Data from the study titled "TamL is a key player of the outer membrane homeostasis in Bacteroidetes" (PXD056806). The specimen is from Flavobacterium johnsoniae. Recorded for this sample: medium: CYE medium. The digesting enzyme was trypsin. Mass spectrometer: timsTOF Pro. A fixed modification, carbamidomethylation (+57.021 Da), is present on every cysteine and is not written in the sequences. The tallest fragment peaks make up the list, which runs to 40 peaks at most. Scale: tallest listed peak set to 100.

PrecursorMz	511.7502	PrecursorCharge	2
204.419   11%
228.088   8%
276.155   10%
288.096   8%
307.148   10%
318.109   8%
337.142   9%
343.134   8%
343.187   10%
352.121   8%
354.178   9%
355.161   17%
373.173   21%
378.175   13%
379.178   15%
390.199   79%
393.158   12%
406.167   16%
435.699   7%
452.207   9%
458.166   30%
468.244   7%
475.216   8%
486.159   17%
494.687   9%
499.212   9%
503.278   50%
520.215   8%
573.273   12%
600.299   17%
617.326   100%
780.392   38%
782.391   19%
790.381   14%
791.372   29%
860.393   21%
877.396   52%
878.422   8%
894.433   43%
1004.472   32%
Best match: GANYNINEK
P(correct): 0.99
Lower-ranked matches: none in contention
PTMs: none | Molecular formula: C43H67N13O16 | Precursor error: +2.9 ppm | Matched intensity: 55% | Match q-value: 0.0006 | Precursor neutral mass: 1021.486 Da
Annotated peaks:
y2	276.155
y3-NH3	373.173
a4	378.175
y3	390.199
b4	406.167
y4	503.278
b5	520.215
y5-NH3	600.299
y5	617.326
y6	780.392
y7-NH3	877.396
y7	894.433